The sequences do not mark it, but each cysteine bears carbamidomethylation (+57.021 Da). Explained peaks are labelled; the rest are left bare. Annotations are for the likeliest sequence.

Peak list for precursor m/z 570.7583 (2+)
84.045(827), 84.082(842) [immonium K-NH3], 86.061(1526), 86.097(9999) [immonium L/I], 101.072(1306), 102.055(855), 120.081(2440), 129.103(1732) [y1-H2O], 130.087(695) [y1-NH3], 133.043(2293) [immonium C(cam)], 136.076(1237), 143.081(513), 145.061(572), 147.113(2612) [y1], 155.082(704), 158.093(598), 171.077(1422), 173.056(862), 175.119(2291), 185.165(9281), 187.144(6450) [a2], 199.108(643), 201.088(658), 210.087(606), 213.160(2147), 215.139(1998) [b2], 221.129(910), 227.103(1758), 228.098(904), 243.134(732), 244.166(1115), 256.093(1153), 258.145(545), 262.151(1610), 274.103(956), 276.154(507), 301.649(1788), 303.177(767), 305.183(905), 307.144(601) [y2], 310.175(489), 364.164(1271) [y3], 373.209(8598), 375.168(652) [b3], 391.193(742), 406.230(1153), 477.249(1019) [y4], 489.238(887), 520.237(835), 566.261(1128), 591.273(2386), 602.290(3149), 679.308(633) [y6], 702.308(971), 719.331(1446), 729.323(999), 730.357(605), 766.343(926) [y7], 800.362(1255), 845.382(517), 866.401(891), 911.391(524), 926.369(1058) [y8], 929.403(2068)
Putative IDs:
1) TLCSSDLGCK 0.99
Modifications: only the fixed ones
Molecular formula: C44H77N13O18S2
Calculated monoisotopic mass: 1139.4951 Da
Precursor error: +6.1 ppm
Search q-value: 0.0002
Protein's organism: Felis catus
Neutral mass: 1139.502 Da
Probably co-isolated: VIEAYCTSAK [z=2] - b2 213.160 | y3 305.183 | y4 406.230 | y5 566.261 | y6 729.323 | y7 800.362 | y8 929.403

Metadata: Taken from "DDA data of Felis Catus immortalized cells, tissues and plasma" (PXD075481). The specimen is from Felis catus. Sample details: material: brain tissue; health: healthy. Cleaved with trypsin. Measured on Q Exactive HF (HCD).